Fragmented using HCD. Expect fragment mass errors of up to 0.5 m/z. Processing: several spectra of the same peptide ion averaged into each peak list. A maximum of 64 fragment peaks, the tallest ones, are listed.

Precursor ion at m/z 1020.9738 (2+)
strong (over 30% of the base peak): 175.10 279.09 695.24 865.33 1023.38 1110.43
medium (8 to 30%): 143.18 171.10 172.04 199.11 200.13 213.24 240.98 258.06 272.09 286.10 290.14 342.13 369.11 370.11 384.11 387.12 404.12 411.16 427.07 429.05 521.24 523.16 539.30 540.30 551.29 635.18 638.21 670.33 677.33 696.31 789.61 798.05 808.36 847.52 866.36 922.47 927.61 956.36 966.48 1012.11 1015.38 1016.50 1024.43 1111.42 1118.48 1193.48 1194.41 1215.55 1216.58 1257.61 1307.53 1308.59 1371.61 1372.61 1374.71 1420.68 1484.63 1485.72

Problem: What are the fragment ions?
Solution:
143.18,a2
171.10,b2
175.10,y1
272.09,y2-H2O
290.14,y2
342.13,b4
387.12,y3-NH3
404.12,y3
411.16,b5-H2O
429.05,b5
539.30,b6-H2O
551.29,y4
638.21,y5
670.33,b7
677.33,y6-H2O or y13-H2O^2
695.24,y6
696.31,y6 M+1
808.36,y7
865.33,y8
866.36,y8 M+1
966.48,y9
1012.11,precursor-H2O^2
1023.38,y10
1024.43,y10 M+1
1110.43,y11
1111.42,y11 M+1
1215.55,b13-H2O
1216.58,b13-H2O M+1
1257.61,y12
1371.61,y13
1372.61,y13 M+1
1484.63,y14
1485.72,y14 M+1

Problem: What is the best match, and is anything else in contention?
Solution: GINGSQLNM[+15.9949]SGTGIGSFNDR [0.99]

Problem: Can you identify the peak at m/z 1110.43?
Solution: The ion y11 accounts for m/z 1110.43: the last 11 residues (SGTGIGSFNDR), charge 1+.

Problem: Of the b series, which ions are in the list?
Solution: b2, b4, b5 and b7.